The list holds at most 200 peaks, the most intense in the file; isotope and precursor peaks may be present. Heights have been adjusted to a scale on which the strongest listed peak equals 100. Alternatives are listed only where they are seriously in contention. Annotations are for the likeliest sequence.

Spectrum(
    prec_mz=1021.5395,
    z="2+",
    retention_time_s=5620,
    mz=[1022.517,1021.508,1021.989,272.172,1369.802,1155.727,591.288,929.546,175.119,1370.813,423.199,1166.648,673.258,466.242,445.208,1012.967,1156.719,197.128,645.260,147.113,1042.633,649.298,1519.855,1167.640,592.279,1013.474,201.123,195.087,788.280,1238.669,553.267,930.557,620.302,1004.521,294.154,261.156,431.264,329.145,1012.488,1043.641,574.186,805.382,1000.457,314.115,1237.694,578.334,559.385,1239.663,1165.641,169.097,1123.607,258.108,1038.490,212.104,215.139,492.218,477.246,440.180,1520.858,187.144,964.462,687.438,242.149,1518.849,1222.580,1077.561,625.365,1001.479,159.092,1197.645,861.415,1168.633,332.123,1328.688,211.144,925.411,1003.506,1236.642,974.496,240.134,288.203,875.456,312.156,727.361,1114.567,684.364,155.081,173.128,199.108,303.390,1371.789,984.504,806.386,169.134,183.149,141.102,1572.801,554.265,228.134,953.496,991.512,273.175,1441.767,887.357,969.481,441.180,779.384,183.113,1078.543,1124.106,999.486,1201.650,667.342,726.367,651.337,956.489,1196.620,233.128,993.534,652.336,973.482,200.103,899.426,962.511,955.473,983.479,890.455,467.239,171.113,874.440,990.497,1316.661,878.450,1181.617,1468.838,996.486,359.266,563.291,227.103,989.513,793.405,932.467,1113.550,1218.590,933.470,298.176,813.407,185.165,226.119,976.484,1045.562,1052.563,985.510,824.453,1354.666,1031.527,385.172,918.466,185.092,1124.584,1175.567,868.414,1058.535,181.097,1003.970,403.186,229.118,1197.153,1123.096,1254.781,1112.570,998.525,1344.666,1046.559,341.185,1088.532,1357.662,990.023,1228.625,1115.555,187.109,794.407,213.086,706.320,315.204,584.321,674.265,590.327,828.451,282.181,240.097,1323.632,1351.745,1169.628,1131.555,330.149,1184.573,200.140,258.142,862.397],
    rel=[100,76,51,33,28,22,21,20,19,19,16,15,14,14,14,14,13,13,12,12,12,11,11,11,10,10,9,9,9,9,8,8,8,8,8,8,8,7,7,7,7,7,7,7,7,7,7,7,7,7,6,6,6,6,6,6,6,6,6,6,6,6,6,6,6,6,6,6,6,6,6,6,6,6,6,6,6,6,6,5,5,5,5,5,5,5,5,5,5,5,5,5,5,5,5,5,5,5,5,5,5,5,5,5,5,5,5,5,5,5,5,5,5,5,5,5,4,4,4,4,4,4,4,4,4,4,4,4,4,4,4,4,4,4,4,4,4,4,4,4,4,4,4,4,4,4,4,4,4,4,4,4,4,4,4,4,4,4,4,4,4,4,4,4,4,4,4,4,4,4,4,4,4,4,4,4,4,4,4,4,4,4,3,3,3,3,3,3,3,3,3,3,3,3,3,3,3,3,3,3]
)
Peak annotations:
ion	m/z
y13	1369.802
y11	1155.727
y9	929.546
y13 isotope	1370.813
b4	423.199
b6	673.258
y1	147.113
y10	1042.633
b2	195.087
b7	788.280
y9 isotope	930.557
b3	294.154
y10 isotope	1043.641
b5	574.186
b9	1000.457
y5	559.385
y7	687.438
y18-NH3++	984.504
b8	887.357
y3	359.266
y12	1254.781
b6 isotope	674.265
Hits:
1) GHVEC[Trioxidation]VDVLINQGASILVK [90%]
Modified residues: trioxidation on C5 | Chemical formula: C87H148N24O30S | Organism: Homo sapiens | Neutral mass: 2041.064 Da

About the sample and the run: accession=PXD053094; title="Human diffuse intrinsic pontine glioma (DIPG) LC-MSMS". The specimen is from Homo sapiens. Sample conditions: material: anti-Flag immunoprecipitate from whole-cell lysate; extract: Flag affinity pull-down, SDS-PAGE gel bands. Protease: trypsin. MS2 spectra: HCD, acquired on Q Exactive HF.